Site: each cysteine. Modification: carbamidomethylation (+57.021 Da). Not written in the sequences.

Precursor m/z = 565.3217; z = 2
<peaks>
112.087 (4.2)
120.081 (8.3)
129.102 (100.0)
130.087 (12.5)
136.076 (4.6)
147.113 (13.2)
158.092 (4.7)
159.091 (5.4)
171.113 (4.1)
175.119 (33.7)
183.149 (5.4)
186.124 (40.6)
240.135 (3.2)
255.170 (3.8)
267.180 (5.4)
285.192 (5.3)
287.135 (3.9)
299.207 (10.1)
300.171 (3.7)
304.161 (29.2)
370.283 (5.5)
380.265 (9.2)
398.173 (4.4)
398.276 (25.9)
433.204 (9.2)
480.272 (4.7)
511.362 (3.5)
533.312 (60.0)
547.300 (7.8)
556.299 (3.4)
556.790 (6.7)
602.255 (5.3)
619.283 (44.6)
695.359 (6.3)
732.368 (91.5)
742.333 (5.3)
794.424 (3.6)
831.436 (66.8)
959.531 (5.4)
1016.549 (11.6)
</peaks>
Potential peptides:
  LGKVLWEER: 0.99
PTMs: none
Error: -0.3 ppm
Matched peaks:
<peaks>
112.087 (4.2) <immonium R-NH3>
120.081 (8.3) <unknown>
129.102 (100.0) <unknown>
130.087 (12.5) <unknown>
136.076 (4.6) <unknown>
147.113 (13.2) <unknown>
158.092 (4.7) <y1-NH3>
159.091 (5.4) <immonium W>
171.113 (4.1) <b2>
175.119 (33.7) <y1>
183.149 (5.4) <unknown>
186.124 (40.6) <internal-GK>
240.135 (3.2) <unknown>
255.170 (3.8) <unknown>
267.180 (5.4) <unknown>
285.192 (5.3) <internal-GKV>
287.135 (3.9) <y2-NH3>
299.207 (10.1) <b3>
300.171 (3.7) <internal-LW>
304.161 (29.2) <y2>
370.283 (5.5) <a4>
380.265 (9.2) <b4-H2O>
398.173 (4.4) <unknown>
398.276 (25.9) <b4>
433.204 (9.2) <y3>
480.272 (4.7) <y7^2>
511.362 (3.5) <b5>
533.312 (60.0) <unknown>
547.300 (7.8) <unknown>
556.299 (3.4) <unknown>
556.790 (6.7) <unknown>
602.255 (5.3) <y4-NH3>
619.283 (44.6) <y4>
695.359 (6.3) <unknown>
732.368 (91.5) <y5>
742.333 (5.3) <unknown>
794.424 (3.6) <unknown>
831.436 (66.8) <y6>
959.531 (5.4) <y7>
1016.549 (11.6) <y8>
</peaks>

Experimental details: Ion dissociation was performed by HCD. No biological sample was used; the peptides were synthesised.